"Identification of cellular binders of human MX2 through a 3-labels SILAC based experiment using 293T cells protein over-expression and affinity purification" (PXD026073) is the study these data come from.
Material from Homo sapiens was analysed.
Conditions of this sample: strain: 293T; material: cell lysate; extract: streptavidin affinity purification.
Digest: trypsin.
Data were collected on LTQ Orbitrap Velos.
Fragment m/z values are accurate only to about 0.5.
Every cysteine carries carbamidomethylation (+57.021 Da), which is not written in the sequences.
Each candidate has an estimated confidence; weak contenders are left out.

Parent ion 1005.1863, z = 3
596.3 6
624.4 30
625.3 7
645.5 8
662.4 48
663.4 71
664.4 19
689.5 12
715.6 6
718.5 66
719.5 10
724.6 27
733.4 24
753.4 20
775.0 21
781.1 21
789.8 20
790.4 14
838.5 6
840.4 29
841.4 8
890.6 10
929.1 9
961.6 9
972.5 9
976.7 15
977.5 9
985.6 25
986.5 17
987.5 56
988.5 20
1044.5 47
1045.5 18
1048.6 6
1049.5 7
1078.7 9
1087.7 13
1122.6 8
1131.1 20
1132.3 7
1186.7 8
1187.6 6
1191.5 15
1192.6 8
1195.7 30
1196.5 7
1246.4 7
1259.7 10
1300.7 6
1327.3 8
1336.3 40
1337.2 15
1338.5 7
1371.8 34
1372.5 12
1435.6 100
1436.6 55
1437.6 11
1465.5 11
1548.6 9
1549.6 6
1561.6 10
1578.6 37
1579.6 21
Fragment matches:
624.4 → y6
753.4 → y7 +E
840.4 → y8 +S
987.5 → y9 +F
1044.5 → y10 +G
1191.5 → y11 +F
596.3 → y11²⁺
1338.5 → y12 +F
1435.6 → y13 +P
718.5 → y13²⁺
775.0 → y14²⁺ +L
733.4 → b13²⁺
789.8 → b14²⁺ +L
838.5 → b15²⁺ +P
985.6 → b17²⁺ +FF
1087.7 → b19²⁺ +GF
1195.7 → b21²⁺ +SE
1300.7 → b23²⁺ +PL
1336.3 → b24²⁺ +A
1371.8 → b25²⁺ +A
781.1 → b14-H2O²⁺
1078.7 → b19-H2O²⁺
1186.7 → b21-H2O²⁺
1327.3 → b24-H2O²⁺
1131.1 → b20²⁺ or y21-H2O²⁺
625.3 → y6 M+1
841.4 → y8 M+1
988.5 → y9 M+1
1045.5 → y10 M+1
1192.6 → y11 M+1
1436.6 → y13 M+1
Peptide call: QLDSYKN[Deamidated]GFLNLALPFFGFSEPLAAPR (confidence 65%); else QLDSYKNGFLN[Deamidated]LALPFFGFSEPLAAPR (confidence 10%); else Q[Deamidated]LDSYKNGFLNLALPFFGFSEPLAAPR (confidence 5%); else anything else (confidence 20%)
The doubt is over which residue is modified.
Protein: Ubiquitin-like modifier-activating enzyme 1 (UBA1, P22314)
Position in protein: 918-944